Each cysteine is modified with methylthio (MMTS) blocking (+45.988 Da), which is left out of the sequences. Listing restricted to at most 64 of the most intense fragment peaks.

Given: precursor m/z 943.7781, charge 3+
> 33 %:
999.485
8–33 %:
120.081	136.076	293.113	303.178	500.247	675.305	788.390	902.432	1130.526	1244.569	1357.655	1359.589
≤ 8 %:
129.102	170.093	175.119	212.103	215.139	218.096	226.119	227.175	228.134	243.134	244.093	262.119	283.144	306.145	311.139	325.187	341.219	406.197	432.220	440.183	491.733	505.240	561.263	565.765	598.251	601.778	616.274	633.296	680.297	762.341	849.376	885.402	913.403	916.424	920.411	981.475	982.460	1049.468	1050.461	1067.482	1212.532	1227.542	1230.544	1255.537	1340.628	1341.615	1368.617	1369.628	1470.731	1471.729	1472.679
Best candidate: FNKDQQ(+0.98)SAFYEILNMPNLNEEQR (fair); FNKDQ(+0.98)QSAFYEILNMPNLNEEQR (speculative)
Taxon: Staphylococcus aureus
Fragment assignments (first sequence): immonium F 120.081 | immonium Y 136.076 | y1 175.119 | int. PN 212.103 | int. EI-28 215.139 | int. IL 227.175 | int. LN 228.134 | int. EI 243.134 | int. DQ 244.093 | b2 262.119 | int. FY-28 283.144 | int. YE 293.113 | y2 303.178 | int. SAF 306.145 | int. FY 311.139 | int. PNL 325.187 | int. ILN 341.219 | int. YEI 406.197 | y3 432.220 | int. FYE 440.183 | y8-17^2 491.733 | y8^2 500.247 | b4 505.240 | y4 561.263 | y9^2 565.765 | b5-17 616.274 | b5 633.296 | y5 675.305 | b11^2 680.297 | b6 762.341 | y6 788.390 | b7 849.376 | y7-17 885.402 | y7 902.432 | b8 920.411 | y8-18 981.475 | y8-17 982.460 | y8 999.485 | b9-18 1049.468 | b9-17 1050.461 | b9 1067.482 | y9 1130.526 | b10-18 1212.532 | y10-17 1227.542 | b10 1230.544 | y10 1244.569 | y11-17 1340.628 | y22^2 1341.615 | y11 1357.655 | b11 1359.589 | y12 1470.731 | y12+i 1471.729 | b12 1472.679

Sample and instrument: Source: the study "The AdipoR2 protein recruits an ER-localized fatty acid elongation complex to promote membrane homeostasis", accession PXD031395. The study covers Caenorhabditis elegans and Homo sapiens. Experimental condition: strain: HEK293; material: cells; extract: anti-HA immunoprecipitate; method: Q Exactive HF, HCD. Digestion: trypsin. Peptide fragmentation: HCD.